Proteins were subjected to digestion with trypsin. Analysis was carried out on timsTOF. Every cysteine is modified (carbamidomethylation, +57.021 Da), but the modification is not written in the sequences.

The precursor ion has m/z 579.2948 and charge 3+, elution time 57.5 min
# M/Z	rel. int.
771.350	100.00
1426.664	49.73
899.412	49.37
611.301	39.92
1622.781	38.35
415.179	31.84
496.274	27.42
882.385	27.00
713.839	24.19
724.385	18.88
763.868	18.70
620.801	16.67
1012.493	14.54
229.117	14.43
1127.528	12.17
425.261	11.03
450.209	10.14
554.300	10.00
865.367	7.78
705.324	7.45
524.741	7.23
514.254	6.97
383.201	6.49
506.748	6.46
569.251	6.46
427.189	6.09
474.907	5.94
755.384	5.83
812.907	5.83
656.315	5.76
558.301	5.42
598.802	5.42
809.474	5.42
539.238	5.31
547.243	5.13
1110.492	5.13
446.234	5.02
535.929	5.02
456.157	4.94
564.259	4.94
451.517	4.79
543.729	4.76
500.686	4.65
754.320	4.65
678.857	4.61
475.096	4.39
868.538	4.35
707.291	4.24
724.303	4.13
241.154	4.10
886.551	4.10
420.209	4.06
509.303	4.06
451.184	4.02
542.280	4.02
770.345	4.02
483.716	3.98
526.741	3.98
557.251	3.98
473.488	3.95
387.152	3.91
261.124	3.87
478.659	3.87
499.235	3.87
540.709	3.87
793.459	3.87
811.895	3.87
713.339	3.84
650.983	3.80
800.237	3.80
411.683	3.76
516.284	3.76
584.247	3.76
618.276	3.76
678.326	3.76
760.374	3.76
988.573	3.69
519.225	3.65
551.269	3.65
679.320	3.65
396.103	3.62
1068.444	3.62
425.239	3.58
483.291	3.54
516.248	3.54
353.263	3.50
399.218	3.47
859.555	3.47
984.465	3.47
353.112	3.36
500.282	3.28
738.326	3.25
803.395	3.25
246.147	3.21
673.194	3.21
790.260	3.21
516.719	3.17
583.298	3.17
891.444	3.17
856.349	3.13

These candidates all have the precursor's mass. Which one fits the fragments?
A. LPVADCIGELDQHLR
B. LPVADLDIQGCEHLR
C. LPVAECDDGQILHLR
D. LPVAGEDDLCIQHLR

Pick B, LPVADLDIQGCEHLR. b and y ions matched: 9 for A, 17 for B, 6 for C and 6 for D.

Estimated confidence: 0.99
What each peak is:
425.261: y3
554.300: y4
771.350: y6
899.412: y7
450.209: y7++
1012.493: y8
506.748: y8++
1127.528: y9
564.259: y9++
620.801: y10++
678.326: y11++
1426.664: y12
713.839: y12++
1622.781: y14
811.895: y14++
496.274: b5
724.385: b7
754.320: y6-NH3
882.385: y7-NH3
1110.492: y9-NH3
705.324: y12-NH3++
803.395: y14-NH3++
229.117: DL internal
399.218: VADL internal
415.179: ADLD internal
611.301: PVADLD internal